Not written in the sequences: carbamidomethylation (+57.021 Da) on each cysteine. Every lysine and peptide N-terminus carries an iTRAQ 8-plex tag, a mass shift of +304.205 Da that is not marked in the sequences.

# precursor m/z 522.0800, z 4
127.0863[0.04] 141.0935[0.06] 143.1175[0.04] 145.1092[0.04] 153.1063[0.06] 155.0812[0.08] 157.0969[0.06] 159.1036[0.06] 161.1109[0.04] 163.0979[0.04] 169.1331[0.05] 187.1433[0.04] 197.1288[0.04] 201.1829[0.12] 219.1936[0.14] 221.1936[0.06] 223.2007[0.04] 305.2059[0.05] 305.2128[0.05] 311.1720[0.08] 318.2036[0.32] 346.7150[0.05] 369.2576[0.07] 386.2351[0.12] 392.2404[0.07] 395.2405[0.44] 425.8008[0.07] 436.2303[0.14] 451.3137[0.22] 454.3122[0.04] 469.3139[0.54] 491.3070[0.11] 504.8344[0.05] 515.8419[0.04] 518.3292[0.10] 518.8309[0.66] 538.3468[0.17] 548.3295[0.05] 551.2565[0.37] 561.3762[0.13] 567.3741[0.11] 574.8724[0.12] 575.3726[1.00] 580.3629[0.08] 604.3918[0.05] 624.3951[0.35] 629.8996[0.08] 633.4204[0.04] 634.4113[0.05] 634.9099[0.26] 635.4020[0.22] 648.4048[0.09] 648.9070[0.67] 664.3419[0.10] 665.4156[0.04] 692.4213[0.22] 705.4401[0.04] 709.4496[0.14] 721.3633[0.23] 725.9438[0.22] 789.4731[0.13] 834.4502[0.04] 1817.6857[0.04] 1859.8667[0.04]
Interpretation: KIGELFPGPSK
Conf.: 99%
Elemental formula: C76[13C]21H161N22[15N]3O24
Calculated mass: 2084.2762 Da
Error: +7.0 ppm
Bond coverage: 10 of 10
Residues whose order the peaks leave open: none
Peak labels:
575.37 → b5++
648.91 → b6++
518.83 → b4++
395.24 → y5++
318.20 → y3++
635.40 → y3
692.42 → y4
725.94 → b8++
451.31 → y1
538.35 → y2
789.47 → y5
386.24 → y5-H2O++
155.08 → int. PG
369.26 → b1++
425.80 → b2++
305.21 → tag ion
346.72 → y4++
127.09 → int. PG-CO
454.31 → b3++

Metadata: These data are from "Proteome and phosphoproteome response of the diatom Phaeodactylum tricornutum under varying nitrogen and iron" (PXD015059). The sample was sourced from Phaeodactylum tricornutum. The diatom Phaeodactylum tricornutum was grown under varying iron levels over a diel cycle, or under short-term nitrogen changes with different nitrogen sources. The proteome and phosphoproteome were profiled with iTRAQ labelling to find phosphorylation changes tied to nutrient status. Recorded for this sample: material: cells; fraction: fraction 2. Acquisition was done on LTQ Orbitrap Velos.